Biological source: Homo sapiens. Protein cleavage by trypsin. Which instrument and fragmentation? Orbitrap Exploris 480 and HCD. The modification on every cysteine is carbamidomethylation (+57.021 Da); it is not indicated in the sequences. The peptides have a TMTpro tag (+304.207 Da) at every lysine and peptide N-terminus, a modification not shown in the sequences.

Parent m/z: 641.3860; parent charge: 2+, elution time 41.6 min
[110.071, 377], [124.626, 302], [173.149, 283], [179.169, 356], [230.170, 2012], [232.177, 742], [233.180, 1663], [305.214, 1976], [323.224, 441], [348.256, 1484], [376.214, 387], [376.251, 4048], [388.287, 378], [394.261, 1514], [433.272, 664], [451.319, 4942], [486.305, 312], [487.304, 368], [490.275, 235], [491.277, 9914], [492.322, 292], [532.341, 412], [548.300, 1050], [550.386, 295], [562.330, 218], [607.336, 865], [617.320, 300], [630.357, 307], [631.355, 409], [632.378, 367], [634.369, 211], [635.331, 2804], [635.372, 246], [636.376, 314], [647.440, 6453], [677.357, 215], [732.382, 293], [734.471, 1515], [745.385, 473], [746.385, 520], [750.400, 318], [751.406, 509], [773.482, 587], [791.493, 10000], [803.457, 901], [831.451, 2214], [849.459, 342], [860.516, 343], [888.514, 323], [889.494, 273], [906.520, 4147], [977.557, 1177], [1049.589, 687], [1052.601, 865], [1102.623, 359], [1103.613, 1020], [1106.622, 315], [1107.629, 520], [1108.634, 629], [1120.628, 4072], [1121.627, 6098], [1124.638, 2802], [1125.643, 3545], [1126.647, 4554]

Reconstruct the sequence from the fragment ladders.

Precursor neutral mass is 1280.757 Da (m/z 641.3860, charge state 2+).

y ladder, starting at 19.018 for water plus a proton, read from the C-terminus:
y1 451.319: +432.301 = K(+304.21)
y2 550.386: +99.067 = V
y3 647.440: +97.054 = P
y4 734.471: +87.031 = S
y5 791.493: +57.022 = G
y6 906.520: +115.027 = D
Gap from the last y ion to MH+: 375.24 = A with the terminal +304.21

Stepping through the b ions from the N-terminus, beginning from a proton (1.007):
b1 376.251: +375.244 = A with the terminal +304.21
b2 491.277: +115.026 = D
b3 548.300: +57.023 = G
b4 635.331: +87.031 = S
b5 732.382: +97.051 = P
b6 831.451: +99.069 = V
Subtract the last b ion from the whole peptide (MH+, less water): 432.30 = K(+304.21)

The spectrum matches ADGSPVK, whose calculated mass is 1280.759 Da.

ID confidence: 0.99
What each peak is:
791.493 y5+
491.277 b2+
647.440 y3+
451.319 y1+
906.520 y6+
376.251 b1+
635.331 b4+
831.451 b6+
305.214 cleaved tag
734.471 y4+
348.256 a1+
548.300 b3+
803.457 a6+
607.336 a4+
773.482 y5-H2O+
632.378 precursor-H2O++
888.514 y6-H2O+
617.320 b4-H2O+
550.386 y2+
732.382 b5+
889.494 y6-NH3+